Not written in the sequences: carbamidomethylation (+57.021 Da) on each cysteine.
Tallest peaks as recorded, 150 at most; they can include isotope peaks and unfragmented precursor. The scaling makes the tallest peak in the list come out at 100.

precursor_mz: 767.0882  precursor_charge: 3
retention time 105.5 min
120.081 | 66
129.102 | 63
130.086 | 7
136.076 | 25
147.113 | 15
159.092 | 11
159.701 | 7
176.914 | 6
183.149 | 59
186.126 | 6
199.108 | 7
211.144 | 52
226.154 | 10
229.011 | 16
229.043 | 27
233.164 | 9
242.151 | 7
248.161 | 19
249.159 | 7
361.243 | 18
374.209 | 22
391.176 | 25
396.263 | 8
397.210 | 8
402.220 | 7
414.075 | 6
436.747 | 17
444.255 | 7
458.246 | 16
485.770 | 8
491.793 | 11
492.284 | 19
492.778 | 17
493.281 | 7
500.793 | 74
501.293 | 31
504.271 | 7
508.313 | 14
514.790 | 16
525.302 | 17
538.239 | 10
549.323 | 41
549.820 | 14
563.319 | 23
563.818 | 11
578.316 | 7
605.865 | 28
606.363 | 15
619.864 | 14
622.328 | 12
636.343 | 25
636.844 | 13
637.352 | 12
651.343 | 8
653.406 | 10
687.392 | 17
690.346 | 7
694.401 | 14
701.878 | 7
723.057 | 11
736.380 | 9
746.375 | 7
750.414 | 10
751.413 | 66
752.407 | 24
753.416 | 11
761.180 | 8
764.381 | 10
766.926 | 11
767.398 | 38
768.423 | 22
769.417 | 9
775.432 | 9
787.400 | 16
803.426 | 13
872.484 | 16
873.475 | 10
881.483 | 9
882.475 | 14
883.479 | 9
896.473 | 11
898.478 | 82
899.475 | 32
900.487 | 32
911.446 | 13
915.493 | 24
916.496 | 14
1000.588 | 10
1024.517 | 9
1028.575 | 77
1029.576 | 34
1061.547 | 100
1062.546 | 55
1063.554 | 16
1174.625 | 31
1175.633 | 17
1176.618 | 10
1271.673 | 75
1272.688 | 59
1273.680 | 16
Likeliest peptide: KPGLEKDFLPLYFGWFLTK (0.99)
Chemical formula: C116H167N23O26
Calculated mass: 2298.2453 Da
Precursor mass error: -1.1 ppm
Intensity explained: 60%
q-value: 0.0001
Protein: 2',3'-cyclic-nucleotide 3'-phosphodiesterase (CNP, P09543)
Species: Homo sapiens
Precursor neutral mass: 2298.243 Da
Marked peaks: 120.081 = imm. F, 129.102 = y1-H2O, 130.086 = y1-NH3, 136.076 = imm. Y, 147.113 = y1, 159.092 = imm. W, 183.149 = int LP-CO, 211.144 = int LP, 226.154 = b2, 248.161 = y2, 361.243 = y3, 374.209 = int PLY, 391.176 = int FGW, 396.263 = b4, 397.210 = int PGLE, 458.246 = b8++, 508.313 = y4, 514.790 = b9++, 525.302 = b5, 563.319 = b10++, 563.818 = b10++ iso1, 619.864 = b11++, 636.343 = y10++, 636.844 = y10++ iso1, 653.406 = b6, 694.401 = y5, 750.414 = b7-H2O, 751.413 = y6, 764.381 = int PLYFGW, 803.426 = b14++, 896.473 = b15++, 898.478 = y7, 899.475 = y7 iso1, 915.493 = b8, 916.496 = b8 iso1, 1000.588 = a9, 1028.575 = b9, 1029.576 = b9 iso1, 1061.547 = y8, 1062.546 = y8 iso1, 1063.554 = y8 iso2, 1174.625 = y9, 1175.633 = y9 iso1, 1271.673 = y10

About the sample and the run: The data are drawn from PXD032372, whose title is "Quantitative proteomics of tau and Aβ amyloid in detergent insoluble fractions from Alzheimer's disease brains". The sample was taken from Homo sapiens. Experimental condition: material: frontal cortex; clinical group: Alzheimer's disease. Protease for the digest: Lys-N. The peptide ions were fragmented by HCD; the mass spectrometer was Orbitrap Eclipse.